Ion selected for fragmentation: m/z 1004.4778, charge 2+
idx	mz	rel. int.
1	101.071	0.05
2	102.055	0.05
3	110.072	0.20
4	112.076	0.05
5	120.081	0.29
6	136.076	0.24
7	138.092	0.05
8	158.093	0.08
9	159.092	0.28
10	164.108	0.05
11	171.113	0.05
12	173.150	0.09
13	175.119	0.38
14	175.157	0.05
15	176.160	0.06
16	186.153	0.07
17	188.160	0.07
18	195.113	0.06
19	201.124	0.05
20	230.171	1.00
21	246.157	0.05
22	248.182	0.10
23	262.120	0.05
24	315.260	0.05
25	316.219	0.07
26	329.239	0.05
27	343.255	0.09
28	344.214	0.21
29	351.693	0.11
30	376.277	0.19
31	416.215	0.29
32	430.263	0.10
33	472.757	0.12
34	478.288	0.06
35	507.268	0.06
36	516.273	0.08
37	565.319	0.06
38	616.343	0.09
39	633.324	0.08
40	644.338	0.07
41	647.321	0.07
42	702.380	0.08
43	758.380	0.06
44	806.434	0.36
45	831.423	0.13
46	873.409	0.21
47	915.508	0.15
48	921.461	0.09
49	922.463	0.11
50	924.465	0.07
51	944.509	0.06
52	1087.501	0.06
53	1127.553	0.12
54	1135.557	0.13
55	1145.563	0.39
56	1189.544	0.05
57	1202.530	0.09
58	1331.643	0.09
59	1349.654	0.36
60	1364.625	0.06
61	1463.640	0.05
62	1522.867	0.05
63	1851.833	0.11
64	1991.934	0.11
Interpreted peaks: 175.119 y1, 246.157 y2, 806.434 y6, 921.461 y7, 1135.557 y9, 1364.625 y11, 344.214 b1, 644.338 b3, 758.380 b4, 873.409 b5, 1087.501 b7, 1202.530 b8, 1463.640 b10, 158.093 y1-NH3, 316.219 a1, 430.263 a2, 616.343 a3, 120.081 immonium F, 159.092 immonium W, 230.171 cleaved tag
Peptide matches:
  [TMT6plex]-NNWNDVDDFNWLAR, probability 99%
Molecular formula: C87[13C]4H127N24[15N]O27; Mass error: -1.4 ppm; Intensity explained: 45%; Bond coverage: 9 of 13; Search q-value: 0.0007; Source protein: Tubulin-specific chaperone C (TBCC, Q15814); Organism: Homo sapiens; Residues whose order the peaks leave open: N2-W3, V6-D7, F9-N10, W11-L12

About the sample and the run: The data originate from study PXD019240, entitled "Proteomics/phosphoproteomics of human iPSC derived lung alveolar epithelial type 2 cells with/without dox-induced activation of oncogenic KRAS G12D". Sampled organism(s): Homo sapiens. The peptides come from proteins digested with trypsin. The peptides were measured on Q Exactive HF-X. The software merged each recognised isotope cluster into one peak at charge 1.